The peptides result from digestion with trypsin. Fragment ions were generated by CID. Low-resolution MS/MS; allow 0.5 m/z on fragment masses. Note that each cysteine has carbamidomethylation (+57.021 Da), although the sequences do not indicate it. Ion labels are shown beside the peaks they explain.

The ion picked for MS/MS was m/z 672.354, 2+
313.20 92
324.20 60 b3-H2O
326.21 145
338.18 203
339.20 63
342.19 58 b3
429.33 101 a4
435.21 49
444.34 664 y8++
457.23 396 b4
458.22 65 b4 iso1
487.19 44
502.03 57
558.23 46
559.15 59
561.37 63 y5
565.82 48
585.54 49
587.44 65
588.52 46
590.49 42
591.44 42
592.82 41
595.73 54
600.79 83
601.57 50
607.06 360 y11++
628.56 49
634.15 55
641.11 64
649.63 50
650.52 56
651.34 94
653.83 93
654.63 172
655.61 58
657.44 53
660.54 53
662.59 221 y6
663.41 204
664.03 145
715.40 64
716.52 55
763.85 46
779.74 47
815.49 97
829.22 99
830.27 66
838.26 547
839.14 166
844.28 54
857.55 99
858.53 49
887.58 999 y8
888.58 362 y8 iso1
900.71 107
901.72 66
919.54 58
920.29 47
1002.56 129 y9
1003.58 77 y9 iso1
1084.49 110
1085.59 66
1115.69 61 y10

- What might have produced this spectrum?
  - MPLDPKTGEVTR - 99%

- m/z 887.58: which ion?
  m/z 887.58 is due to y8, that is, the last 8 residues (PKTGEVTR), charge 1+.

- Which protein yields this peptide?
  Large ribosomal subunit protein uL24 (rplX, P0CI78), residues 69 to 80.

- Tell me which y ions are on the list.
  y5, y6, y8, y9, y10 and y11.

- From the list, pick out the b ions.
  b3 and b4.